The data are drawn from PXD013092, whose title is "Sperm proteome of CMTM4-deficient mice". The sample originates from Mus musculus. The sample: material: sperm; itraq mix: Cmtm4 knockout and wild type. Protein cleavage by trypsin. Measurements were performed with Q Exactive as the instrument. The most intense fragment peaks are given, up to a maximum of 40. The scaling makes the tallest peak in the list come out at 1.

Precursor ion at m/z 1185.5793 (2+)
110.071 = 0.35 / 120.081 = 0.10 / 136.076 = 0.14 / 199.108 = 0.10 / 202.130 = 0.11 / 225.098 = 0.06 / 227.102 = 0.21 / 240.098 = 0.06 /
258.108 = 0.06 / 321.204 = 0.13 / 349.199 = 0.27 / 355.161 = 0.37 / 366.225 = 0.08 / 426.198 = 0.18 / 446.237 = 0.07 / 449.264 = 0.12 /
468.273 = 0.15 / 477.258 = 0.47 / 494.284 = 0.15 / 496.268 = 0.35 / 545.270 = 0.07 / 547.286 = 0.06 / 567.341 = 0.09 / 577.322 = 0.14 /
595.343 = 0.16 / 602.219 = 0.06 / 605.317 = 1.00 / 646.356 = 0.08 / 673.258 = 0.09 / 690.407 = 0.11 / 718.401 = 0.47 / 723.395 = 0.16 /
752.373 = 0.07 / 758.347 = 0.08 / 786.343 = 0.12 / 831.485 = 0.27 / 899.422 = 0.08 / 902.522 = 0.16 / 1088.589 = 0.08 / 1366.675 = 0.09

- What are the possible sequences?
  [+144.1021]-GFQQILAGEYDHLPEQAFY
Posterior probability: 99%

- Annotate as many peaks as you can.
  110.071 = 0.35 immonium H / 120.081 = 0.10 immonium F / 136.076 = 0.14 immonium Y / 199.108 = 0.10 int PE-28 / 202.130 = 0.11 b(1) / 225.098 = 0.06 unknown / 227.102 = 0.21 int PE / 240.098 = 0.06 int EQ-18 /
258.108 = 0.06 int EQ / 321.204 = 0.13 a(2) / 349.199 = 0.27 b(2) / 355.161 = 0.37 int PEQ / 366.225 = 0.08 unknown / 426.198 = 0.18 int PEQA / 446.237 = 0.07 unknown / 449.264 = 0.12 a(3) /
468.273 = 0.15 unknown / 477.258 = 0.47 b(3) / 494.284 = 0.15 unknown / 496.268 = 0.35 unknown / 545.270 = 0.07 unknown / 547.286 = 0.06 unknown / 567.341 = 0.09 unknown / 577.322 = 0.14 a(4) /
595.343 = 0.16 unknown / 602.219 = 0.06 unknown / 605.317 = 1.00 b(4) / 646.356 = 0.08 unknown / 673.258 = 0.09 unknown / 690.407 = 0.11 a(5) / 718.401 = 0.47 b(5) / 723.395 = 0.16 unknown /
752.373 = 0.07 b(12)^2 / 758.347 = 0.08 unknown / 786.343 = 0.12 unknown / 831.485 = 0.27 b(6) / 899.422 = 0.08 unknown / 902.522 = 0.16 b(7) / 1088.589 = 0.08 b(9) / 1366.675 = 0.09 b(11)

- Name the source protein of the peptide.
  ATP synthase F(1) complex catalytic subunit beta, mitochondrial (Atp5f1b, P56480), residues 490 to 508.

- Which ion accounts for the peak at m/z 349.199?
  Peak at m/z 349.199, assigned b(2): the first 2 residues (GF), charge 1+.